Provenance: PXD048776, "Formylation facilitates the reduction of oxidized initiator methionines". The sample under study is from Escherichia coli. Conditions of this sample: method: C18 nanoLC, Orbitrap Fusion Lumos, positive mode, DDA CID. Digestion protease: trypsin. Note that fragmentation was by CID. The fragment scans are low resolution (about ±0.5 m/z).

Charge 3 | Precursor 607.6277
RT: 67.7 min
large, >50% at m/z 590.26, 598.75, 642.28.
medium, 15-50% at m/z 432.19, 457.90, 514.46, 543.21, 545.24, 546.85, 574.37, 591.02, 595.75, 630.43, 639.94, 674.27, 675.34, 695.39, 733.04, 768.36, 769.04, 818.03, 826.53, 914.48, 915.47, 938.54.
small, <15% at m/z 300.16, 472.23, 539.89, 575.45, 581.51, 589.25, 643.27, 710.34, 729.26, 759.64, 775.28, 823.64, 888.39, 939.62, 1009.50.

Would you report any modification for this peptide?
Yes. To report: oxidation on M10.

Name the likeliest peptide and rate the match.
{"GEVADAVSGM[Oxidation]LTELQER": 0.99}

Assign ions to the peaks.
432.19 (y(3)+), 472.23 (b(5)+), 543.21 (b(6)+), 545.24 (y(4)+), 546.85 (y(9)++), 574.37 (b(12)++), 590.26 (y(10)++), 639.94 (y(11)++), 642.28 (b(7)+), 643.27 (b(7)+ 13C), 674.27 (y(5)+), 675.34 (y(12)++), 695.39 (b(14)++), 729.26 (b(8)+), 733.04 (y(13)++), 768.36 (y(14)++ or b(9)-H2O+), 775.28 (y(6)+), 818.03 (y(15)++), 888.39 (y(7)+)

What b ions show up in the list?
b5, b6, b7, b8, b12 and b14.